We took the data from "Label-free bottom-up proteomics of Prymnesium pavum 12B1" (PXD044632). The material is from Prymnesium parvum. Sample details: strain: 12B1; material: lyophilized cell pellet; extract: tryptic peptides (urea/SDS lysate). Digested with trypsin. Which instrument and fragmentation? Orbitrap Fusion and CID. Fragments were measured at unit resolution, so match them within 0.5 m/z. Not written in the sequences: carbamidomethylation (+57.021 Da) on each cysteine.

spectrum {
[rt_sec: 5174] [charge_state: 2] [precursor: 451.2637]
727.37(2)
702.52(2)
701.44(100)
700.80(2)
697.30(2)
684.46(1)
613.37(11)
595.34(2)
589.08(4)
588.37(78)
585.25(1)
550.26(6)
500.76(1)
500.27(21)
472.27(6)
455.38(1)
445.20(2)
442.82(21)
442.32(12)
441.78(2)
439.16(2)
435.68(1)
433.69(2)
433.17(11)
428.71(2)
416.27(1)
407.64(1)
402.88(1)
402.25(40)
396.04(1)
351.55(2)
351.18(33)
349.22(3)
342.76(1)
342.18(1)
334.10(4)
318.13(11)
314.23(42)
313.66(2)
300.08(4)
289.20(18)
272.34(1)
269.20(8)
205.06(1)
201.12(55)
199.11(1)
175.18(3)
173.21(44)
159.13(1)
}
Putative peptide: SLLWLNR
Confidence: 95%
Mods: none | Precursor error: -5.9 ppm | Share of listed intensity explained: 81% | Residues whose order the peaks leave open: S1-L2
Labelled peaks:
  173.21 a2
  175.18 y1
  201.12 b2
  289.20 y2
  314.23 b3
  351.18 y5++
  402.25 y3
  442.32 precursor-H2O++
  472.27 a4
  500.27 b4
  588.37 y4
  613.37 b5
  701.44 y5
  702.52 y5 isotope
  727.37 b6